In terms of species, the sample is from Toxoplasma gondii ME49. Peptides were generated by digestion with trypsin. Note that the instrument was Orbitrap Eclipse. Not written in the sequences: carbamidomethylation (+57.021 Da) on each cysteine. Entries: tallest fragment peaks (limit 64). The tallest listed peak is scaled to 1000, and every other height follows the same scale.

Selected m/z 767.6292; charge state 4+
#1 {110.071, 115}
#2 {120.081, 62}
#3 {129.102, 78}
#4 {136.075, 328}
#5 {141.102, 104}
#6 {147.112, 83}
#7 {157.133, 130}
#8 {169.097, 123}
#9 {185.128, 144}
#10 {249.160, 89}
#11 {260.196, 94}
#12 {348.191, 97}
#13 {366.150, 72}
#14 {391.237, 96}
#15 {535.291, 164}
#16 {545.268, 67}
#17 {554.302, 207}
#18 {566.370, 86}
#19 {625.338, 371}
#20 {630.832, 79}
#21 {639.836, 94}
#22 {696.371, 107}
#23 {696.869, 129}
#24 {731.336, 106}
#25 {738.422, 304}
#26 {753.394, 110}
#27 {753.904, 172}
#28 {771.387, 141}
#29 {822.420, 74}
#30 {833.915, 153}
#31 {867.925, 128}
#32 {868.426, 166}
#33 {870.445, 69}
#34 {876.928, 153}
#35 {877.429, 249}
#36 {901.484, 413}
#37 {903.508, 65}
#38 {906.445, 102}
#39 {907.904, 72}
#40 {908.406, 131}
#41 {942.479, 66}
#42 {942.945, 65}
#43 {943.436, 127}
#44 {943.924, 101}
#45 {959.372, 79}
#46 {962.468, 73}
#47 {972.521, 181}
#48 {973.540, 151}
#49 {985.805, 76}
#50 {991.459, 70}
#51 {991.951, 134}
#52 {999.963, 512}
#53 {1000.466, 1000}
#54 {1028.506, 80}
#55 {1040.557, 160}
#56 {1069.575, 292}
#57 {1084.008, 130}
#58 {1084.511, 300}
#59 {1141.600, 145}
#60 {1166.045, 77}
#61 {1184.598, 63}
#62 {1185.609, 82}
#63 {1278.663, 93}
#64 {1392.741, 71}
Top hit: IAMSRPDVAVTHINCSMDPAYIAYMLK
ID confidence: 99%
Chemical formula: C134H215N35O39S4 | Error: +2.5 ppm | Share of listed intensity explained: 76% | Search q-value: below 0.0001 | Protein: Glyceraldehyde-3-phosphate dehydrogenase GAPDH2 (GAPDH2, A0A125YM60) | Position in protein: 663-689 | Observed mass: 3066.488 Da | Order not fixed by the main ion series: I1-A2, M3-D7, A9-V10, C15-S16
Labelled peaks:
mz,ion
1000.47,b18²⁺ M+1
999.96,b18²⁺
901.48,y7
625.34,y5
136.08,imm Y
738.42,y6
1084.51,b20²⁺ M+1
1069.58,y9
877.43,b16²⁺ M+1
554.30,y4
972.52,y8
868.43,b16-NH3²⁺
535.29,y9²⁺
1040.56,b10
876.93,b16²⁺
1141.60,b11
185.13,b2
771.39,b7
1084.01,b20²⁺
157.13,a2
696.87,b13²⁺ M+1
867.93,b16-H2O²⁺
169.10,int. PA
110.07,imm H
753.39,b14²⁺
696.37,b13²⁺
141.10,int. PA-CO
348.19,int. AYI
391.24,y3
639.84,b12²⁺
260.20,y2
1278.66,b12
147.11,y1
1185.61,y10 M+1
630.83,b12-H2O²⁺
129.10,y1-H2O
366.15,int. AYM
991.46,b18-NH3²⁺
870.45,b8
1184.60,y10